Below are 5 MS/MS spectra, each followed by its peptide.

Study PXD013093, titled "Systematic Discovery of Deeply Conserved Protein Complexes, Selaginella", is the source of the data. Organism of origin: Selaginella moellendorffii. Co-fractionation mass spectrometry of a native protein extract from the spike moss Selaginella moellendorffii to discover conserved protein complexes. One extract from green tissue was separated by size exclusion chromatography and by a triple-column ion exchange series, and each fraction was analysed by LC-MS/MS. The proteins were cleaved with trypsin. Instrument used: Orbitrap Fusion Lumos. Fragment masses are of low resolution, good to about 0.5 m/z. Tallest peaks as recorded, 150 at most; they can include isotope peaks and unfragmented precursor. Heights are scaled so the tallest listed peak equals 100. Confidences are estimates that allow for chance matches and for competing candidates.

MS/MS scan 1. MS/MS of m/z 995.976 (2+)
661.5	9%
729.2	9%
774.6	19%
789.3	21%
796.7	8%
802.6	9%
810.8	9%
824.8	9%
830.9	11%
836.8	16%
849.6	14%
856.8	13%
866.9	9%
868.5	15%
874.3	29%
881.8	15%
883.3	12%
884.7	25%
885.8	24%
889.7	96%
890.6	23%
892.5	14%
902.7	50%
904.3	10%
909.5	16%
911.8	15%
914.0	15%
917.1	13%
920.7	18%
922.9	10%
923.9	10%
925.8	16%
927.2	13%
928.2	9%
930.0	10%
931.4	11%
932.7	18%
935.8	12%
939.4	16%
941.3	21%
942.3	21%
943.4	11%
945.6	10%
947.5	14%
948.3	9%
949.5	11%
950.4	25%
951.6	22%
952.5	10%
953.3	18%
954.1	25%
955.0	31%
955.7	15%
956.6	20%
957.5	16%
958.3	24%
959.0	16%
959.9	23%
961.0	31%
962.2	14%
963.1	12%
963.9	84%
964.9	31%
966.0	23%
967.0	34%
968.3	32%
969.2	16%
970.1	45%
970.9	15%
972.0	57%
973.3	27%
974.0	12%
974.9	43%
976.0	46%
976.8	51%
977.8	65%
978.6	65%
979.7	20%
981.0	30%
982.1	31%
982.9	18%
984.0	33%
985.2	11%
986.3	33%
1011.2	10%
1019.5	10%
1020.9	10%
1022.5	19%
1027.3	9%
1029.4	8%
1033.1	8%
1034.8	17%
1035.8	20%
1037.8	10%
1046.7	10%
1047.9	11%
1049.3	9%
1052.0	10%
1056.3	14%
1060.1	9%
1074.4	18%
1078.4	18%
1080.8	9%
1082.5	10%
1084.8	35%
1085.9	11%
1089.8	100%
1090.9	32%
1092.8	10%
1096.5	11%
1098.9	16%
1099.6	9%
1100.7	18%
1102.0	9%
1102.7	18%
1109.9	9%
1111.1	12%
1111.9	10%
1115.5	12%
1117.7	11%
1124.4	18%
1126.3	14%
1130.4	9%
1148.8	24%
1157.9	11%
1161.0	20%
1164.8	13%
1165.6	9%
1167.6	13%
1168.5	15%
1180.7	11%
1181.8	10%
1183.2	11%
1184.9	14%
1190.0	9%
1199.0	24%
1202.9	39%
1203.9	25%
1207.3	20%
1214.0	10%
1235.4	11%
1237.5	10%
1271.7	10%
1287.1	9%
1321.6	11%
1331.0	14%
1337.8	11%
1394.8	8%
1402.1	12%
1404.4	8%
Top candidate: SEDEEAQITVSDDNLVVK - high
Formula: C82H135N21O36; Theoretical neutral mass: 1989.9379 Da; Measured neutral mass: 1989.937 Da; Stretches of unproven order: S1-A6, T9-V10, D12-K18
Peak identities:
y7	802.6
y8	889.7
y10	1089.8
y11	1202.9
y12	1331.0
b6	661.5
b8	902.7
b10	1102.7
y8 isotope	890.6
y10 isotope	1090.9
y11 isotope	1203.9

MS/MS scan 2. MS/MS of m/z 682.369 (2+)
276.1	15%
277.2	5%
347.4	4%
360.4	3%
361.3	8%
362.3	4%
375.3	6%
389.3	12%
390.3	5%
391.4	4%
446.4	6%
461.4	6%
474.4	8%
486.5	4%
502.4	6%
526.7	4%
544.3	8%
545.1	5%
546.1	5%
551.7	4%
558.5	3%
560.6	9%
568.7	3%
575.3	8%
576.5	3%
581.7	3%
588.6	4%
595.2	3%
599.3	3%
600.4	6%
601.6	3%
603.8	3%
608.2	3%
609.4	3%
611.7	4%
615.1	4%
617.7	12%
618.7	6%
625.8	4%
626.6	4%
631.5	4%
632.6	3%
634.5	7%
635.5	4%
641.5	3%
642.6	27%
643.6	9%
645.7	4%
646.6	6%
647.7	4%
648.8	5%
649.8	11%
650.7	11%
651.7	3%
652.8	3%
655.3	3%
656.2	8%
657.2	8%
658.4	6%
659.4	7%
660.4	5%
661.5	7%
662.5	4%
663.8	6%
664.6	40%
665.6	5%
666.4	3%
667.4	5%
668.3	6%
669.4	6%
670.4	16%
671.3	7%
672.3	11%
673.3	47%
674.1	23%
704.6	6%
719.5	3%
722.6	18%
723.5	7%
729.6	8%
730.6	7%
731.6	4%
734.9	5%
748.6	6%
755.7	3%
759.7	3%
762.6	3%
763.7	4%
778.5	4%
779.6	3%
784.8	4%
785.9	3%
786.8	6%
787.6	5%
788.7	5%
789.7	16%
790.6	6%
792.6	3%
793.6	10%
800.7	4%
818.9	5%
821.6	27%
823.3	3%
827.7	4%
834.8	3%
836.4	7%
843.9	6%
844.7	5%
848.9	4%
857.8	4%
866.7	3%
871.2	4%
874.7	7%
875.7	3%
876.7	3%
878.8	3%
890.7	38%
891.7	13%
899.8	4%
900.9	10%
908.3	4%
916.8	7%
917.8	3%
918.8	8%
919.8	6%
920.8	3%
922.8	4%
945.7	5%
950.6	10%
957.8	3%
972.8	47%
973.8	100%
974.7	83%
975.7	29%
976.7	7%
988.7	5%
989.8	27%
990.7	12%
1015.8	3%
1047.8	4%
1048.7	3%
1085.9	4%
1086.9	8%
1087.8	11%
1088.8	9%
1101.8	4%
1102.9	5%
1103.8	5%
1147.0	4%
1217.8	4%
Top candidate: AGFVVTM[+15.9949]PDLVAK - very high
Formula: C62H102N14O18S; Theoretical neutral mass: 1362.7217 Da; Measured neutral mass: 1362.723 Da; Stretches of unproven order: A1-V4, P8-L10, V11-K13
Peak identities:
y6	642.6
y7	789.7
y8	890.7
y9	989.8
b4	375.3
b5	474.4
b7	722.6
b10	1047.8
b7-H2O	704.6
a4	347.4
parent-H2O^2	673.3
y6 isotope	643.6
b7 isotope	723.5
y7 isotope	790.6
y8 isotope	891.7
y9 isotope	990.7

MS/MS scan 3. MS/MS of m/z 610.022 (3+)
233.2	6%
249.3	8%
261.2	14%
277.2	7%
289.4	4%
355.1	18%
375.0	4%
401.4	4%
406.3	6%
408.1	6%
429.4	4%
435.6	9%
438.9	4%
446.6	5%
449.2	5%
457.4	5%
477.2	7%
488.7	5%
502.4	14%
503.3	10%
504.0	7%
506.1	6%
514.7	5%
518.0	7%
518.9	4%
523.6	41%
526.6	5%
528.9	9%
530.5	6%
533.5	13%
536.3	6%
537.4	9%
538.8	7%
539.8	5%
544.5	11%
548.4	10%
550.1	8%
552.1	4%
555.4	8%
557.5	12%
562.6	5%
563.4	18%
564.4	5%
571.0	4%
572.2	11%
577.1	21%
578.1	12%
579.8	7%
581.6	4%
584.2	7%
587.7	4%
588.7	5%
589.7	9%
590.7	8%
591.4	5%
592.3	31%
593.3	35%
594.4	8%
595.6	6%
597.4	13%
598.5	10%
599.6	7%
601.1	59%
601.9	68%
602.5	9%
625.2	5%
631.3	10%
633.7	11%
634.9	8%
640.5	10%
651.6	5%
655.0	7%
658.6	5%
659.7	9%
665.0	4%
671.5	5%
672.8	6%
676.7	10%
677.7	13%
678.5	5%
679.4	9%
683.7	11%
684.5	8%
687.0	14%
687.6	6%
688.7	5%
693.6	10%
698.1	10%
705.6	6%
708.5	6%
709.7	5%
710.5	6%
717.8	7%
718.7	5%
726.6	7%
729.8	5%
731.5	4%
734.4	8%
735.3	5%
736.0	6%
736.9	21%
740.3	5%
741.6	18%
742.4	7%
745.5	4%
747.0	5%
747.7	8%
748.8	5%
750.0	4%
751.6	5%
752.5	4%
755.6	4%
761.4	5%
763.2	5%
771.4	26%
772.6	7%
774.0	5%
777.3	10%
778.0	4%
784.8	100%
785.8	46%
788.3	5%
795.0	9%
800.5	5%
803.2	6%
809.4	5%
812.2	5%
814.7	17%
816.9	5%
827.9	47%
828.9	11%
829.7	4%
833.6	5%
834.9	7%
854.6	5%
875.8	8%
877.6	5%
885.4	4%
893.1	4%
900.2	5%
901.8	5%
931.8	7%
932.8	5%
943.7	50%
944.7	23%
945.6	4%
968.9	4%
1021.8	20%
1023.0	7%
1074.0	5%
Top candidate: FLPVPTAGAVQAIQFIR - very high
Formula: C87H138N22O21; Theoretical neutral mass: 1827.0407 Da; Measured neutral mass: 1827.044 Da; Stretches of unproven order: F1-L2, P3-G8, A9-A12, Q14-F15
Peak identities:
y4	563.4
y9^2	523.6
y15^2	784.8
b2	261.2
b12^2	577.1
b13^2	633.7
b15^2	771.4
b16^2	827.9
y4 isotope	564.4

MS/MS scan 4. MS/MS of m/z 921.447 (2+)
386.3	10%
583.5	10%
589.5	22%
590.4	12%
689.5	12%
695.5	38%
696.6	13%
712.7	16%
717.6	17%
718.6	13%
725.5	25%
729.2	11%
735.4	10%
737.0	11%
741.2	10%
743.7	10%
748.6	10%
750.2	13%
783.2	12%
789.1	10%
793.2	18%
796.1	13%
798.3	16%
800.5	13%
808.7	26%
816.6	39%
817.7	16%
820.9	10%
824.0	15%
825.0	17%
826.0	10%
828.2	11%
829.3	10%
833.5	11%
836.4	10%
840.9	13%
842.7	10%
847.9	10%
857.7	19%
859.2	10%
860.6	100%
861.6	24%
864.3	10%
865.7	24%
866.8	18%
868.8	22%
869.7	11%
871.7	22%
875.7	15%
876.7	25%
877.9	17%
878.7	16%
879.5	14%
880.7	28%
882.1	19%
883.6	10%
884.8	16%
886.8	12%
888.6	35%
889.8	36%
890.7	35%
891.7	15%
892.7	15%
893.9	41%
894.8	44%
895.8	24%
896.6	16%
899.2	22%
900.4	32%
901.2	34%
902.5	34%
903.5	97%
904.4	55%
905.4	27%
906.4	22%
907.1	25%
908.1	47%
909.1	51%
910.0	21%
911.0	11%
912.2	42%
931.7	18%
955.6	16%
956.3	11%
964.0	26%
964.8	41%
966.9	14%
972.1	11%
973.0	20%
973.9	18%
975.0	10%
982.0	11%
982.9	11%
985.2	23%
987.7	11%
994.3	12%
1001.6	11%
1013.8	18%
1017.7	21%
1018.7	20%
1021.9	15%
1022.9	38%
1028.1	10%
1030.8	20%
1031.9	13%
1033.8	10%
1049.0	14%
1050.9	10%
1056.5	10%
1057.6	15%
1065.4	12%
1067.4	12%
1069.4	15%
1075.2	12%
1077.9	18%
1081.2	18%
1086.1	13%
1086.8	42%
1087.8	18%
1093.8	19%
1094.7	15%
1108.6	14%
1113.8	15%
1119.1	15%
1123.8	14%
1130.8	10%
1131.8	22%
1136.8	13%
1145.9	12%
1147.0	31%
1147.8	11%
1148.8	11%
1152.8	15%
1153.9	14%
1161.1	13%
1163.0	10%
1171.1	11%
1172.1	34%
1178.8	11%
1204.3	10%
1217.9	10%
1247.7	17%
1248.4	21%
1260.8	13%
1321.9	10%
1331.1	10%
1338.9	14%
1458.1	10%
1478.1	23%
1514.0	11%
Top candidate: SVAAGPVELSAPGSVDDDR - high
Formula: C76H124N22O31; Theoretical neutral mass: 1840.8803 Da; Measured neutral mass: 1840.879 Da; Stretches of unproven order: S1-G5, P6-A11, P12-R19
Peak identities:
y8	860.6
b5	386.3
parent-H2O^2	912.2
y8 isotope	861.6

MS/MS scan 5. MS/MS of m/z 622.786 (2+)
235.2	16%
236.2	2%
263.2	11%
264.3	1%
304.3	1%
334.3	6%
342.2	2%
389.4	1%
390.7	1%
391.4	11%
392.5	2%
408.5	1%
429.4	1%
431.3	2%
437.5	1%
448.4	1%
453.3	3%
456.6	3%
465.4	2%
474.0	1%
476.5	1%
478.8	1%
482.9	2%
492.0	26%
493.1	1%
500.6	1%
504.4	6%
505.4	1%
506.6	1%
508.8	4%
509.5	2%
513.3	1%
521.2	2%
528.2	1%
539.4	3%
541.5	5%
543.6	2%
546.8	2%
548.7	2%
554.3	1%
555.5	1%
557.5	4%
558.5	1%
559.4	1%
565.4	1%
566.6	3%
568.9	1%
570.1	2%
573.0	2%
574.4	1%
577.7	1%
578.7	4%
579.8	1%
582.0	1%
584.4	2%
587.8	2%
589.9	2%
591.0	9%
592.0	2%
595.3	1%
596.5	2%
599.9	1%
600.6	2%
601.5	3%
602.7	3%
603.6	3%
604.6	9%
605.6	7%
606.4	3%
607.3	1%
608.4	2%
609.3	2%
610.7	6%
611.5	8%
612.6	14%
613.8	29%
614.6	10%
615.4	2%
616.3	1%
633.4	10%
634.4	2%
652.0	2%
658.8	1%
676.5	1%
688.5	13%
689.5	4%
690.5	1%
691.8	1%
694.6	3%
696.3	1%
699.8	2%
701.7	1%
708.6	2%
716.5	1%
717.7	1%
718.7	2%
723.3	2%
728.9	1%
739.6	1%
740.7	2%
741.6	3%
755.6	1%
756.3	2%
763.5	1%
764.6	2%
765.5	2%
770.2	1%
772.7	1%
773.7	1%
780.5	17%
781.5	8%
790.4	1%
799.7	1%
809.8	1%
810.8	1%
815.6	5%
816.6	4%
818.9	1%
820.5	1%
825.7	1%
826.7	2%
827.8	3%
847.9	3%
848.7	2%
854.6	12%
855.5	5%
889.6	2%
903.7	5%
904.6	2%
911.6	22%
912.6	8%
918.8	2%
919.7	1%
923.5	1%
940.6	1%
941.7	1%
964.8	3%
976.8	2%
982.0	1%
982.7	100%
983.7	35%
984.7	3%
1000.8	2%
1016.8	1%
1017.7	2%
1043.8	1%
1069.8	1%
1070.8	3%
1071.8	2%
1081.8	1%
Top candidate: YVAMM[+15.9949]ELSER - high
Formula: C52H85N13O18S2; Theoretical neutral mass: 1243.5577 Da; Measured neutral mass: 1243.557 Da; Stretches of unproven order: Y1-V2, S8-E9
Peak identities:
y3	391.4
y4	504.4
y5	633.4
y6	780.5
y7	911.6
y8	982.7
y8^2	492.0
b2	263.2
b3	334.3
b4	465.4
b5	612.6
b6	741.6
b7	854.6
b9	1070.8
a2	235.2
parent-H2O^2	613.8
y3 isotope	392.5
y4 isotope	505.4
y5 isotope	634.4
y6 isotope	781.5
b7 isotope	855.5
y7 isotope	912.6
y8 isotope	983.7
b9 isotope	1071.8